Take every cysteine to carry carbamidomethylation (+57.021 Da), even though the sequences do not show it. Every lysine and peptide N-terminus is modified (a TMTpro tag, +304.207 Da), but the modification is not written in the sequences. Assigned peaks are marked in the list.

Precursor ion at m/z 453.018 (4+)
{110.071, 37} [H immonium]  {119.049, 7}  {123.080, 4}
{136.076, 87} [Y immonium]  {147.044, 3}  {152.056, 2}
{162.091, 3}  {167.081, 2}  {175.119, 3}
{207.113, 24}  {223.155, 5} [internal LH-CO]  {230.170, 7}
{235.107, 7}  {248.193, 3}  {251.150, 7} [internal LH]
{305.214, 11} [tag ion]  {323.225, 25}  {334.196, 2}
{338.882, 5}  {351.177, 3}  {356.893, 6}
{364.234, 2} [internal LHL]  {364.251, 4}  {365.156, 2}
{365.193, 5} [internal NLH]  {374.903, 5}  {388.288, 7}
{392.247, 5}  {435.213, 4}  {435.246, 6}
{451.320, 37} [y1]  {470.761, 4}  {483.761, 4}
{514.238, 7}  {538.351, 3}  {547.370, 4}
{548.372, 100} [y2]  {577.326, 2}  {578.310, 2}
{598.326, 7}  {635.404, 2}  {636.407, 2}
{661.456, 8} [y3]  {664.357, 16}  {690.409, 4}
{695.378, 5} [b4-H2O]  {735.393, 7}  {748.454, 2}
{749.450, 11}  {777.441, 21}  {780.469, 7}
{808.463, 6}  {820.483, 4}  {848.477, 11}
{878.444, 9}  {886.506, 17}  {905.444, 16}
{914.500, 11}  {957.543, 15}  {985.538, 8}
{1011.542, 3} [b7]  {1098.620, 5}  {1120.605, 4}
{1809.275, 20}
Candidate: YASSANLHLPK
P(correct): 90%
Modified residues: only the fixed ones
Theoretical neutral mass: 1808.0442 Da
Backbone bonds with an ion: 4 of 10
Protein: Alpha-1-antiproteinase (SERPINA1, P34955)
Organism: Bos taurus

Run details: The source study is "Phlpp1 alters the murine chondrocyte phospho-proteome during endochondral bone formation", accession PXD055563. The biological source of the sample is Mus musculus. Sample details: material: chondrocytes; extract: phosphopeptide enriched (Fe-NTA); fraction: 02. The digestion used trypsin. The peptides were measured on Orbitrap Fusion Lumos.